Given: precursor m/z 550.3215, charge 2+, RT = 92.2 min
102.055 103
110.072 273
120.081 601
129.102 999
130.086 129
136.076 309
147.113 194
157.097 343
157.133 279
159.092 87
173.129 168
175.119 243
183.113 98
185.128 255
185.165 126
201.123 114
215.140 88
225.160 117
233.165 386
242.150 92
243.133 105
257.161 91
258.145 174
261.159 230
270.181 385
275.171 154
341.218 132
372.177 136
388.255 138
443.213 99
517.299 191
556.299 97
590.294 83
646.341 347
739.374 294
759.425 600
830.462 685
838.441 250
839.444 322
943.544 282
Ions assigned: 147.113 y1 | 275.171 y2 | 388.255 y3 | 517.299 y4 | 646.341 y5 | 759.425 y6 | 830.462 y7 | 943.544 y8 | 157.097 b2 | 270.181 b3 | 341.218 b4 | 130.086 y1-NH3 | 257.161 y2-H2O | 258.145 y2-NH3 | 129.102 a2 | 157.133 int LA-CO | 185.128 int LA | 215.140 int LE-CO | 242.150 int LQ | 243.133 int LE | 372.177 int LEE | 443.213 int ALEE | 102.055 imm(E)
Top candidate: GVLALEELQK, 99%
Theoretical neutral mass: 1098.6285 Da
Mass error: -0.0 ppm
Explained intensity: 61%
Source protein: Chloride channel protein 1 (Clcn1, Q64347)
Protein positions: 865-874
Observed mass: 1098.628 Da

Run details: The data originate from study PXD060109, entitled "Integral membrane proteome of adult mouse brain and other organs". Material from Mus musculus was analysed. Experimental condition: genotype: wild type; material: skeletal muscle; extract: integral membrane fraction (carbonate-extracted); time: adult. Peptides were produced with trypsin as the protease.